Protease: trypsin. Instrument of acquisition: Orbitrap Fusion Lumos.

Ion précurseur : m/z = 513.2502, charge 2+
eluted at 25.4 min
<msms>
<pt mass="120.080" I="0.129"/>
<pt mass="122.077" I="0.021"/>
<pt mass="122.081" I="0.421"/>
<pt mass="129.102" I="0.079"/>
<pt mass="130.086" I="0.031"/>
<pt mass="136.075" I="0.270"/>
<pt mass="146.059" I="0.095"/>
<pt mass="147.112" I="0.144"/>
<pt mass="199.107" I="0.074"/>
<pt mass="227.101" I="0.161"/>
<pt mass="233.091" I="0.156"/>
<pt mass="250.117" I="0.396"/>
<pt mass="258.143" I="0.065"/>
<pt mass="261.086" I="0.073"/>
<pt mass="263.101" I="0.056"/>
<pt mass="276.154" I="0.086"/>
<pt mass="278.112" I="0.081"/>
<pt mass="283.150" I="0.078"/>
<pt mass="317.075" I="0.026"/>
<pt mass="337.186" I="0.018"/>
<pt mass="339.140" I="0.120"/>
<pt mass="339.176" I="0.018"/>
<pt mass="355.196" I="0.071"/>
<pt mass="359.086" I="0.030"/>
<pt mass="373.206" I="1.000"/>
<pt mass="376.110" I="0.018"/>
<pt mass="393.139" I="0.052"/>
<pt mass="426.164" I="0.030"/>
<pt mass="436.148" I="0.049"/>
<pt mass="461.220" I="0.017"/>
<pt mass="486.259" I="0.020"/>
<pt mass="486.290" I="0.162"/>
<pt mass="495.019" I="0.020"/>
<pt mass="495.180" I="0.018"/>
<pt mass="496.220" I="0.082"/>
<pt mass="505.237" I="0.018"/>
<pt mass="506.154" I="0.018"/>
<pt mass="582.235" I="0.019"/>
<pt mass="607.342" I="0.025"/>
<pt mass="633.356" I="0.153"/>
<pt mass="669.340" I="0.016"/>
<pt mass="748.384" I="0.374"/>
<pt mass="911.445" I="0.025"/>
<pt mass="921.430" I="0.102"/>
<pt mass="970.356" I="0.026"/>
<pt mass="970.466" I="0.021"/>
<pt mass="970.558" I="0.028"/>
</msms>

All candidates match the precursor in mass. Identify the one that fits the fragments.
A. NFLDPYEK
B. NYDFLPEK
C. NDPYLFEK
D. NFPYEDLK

Choose B, NYDFLPEK.

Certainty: secure
Assigned peaks:
imm F 120.080
y1-H2O 129.102
y1-NH3 130.086
imm Y 136.075
y1 147.112
int(PE-CO) 199.107
int(PE) 227.101
a2 250.117
y2-H2O 258.143
b2-NH3 261.086
int(DF) 263.101
y2 276.154
b2 278.112
y3-H2O 355.196
y3 373.206
b3-NH3 376.110
b3 393.139
int(YDF) 426.164
y4 486.290
y5 633.356
y6 748.384
y7 911.445